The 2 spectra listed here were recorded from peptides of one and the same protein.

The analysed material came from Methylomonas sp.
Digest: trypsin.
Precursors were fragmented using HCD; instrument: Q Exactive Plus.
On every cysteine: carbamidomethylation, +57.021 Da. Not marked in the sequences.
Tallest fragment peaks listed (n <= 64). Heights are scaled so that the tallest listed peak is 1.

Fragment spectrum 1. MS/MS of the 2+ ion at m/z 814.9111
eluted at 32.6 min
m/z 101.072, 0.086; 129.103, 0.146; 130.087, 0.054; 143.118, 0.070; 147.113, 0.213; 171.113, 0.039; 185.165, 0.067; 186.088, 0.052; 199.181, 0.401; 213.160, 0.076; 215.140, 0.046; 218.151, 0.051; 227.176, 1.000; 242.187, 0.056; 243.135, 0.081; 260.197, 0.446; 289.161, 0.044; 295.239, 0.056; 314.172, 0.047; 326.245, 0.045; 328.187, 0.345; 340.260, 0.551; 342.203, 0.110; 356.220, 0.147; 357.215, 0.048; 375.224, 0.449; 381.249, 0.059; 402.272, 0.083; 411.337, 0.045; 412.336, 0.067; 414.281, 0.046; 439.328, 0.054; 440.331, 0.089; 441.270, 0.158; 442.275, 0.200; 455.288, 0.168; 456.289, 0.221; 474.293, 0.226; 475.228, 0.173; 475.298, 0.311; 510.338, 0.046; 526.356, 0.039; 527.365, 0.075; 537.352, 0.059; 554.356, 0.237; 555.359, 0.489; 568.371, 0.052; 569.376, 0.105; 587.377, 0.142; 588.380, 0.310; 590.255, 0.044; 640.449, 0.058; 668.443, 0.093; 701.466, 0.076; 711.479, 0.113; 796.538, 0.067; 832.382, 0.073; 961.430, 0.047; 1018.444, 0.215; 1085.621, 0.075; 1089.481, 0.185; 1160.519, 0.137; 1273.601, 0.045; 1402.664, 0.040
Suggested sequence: LLELAAGELEDGENR, probability 99%
Assignments: [(289.16, "y(2)"), (475.23, "y(4)"), (590.26, "y(5)"), (832.38, "y(7)"), (961.43, "y(8)"), (1018.44, "y(9)"), (1089.48, "y(10)"), (1160.52, "y(11)"), (1273.60, "y(12)"), (1402.66, "y(13)"), (227.18, "b(2)"), (356.22, "b(3)"), (199.18, "a(2)"), (314.17, "int ELA")]

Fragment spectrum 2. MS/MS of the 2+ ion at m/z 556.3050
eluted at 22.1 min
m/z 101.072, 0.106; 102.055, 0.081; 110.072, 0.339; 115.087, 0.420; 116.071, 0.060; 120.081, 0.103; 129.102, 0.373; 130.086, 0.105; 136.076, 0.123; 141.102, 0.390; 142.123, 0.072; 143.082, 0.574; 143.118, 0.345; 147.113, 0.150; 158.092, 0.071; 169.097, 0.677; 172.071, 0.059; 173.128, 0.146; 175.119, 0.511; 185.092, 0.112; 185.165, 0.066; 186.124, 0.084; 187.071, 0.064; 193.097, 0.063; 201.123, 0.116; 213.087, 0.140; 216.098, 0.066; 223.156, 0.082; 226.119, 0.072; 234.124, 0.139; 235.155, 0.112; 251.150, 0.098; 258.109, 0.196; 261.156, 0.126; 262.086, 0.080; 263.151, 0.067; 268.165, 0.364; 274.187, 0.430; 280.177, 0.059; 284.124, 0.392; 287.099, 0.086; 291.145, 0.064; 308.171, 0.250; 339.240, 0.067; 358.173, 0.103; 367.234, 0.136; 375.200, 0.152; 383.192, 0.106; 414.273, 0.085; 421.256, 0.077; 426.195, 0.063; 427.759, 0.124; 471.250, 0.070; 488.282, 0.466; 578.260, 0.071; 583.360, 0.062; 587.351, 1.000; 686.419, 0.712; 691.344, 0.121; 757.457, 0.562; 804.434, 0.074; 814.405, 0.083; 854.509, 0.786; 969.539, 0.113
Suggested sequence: AADPAVVIAER, probability 90%
Assignments: [(175.12, "y(1)"), (375.20, "y(3)"), (488.28, "y(4)"), (587.35, "y(5)"), (686.42, "y(6)"), (757.46, "y(7)"), (854.51, "y(8)"), (427.76, "y(8)^2"), (969.54, "y(9)"), (143.08, "b(2)"), (258.11, "b(3)"), (426.20, "b(5)"), (158.09, "y(1)-17"), (358.17, "y(3)-17"), (115.09, "a(2)"), (141.10, "int PA-28"), (169.10, "int PA"), (185.09, "int DP-28"), (187.07, "int AD"), (213.09, "int DP"), (268.17, "int PAV"), (284.12, "int ADP"), (367.23, "int PAVV"), (383.19, "int DPAV"), (102.06, "immonium E")]

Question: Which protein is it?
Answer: Na(+)-translocating NADH-quinone reductase subunit A (nqrA, A0AA91I650, Methylomonas koyamae).

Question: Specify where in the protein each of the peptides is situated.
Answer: AADPAVVIAER (161-171), LLELAAGELEDGENR (282-296).

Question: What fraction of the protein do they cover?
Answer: Covered residues: 26/447 (6%).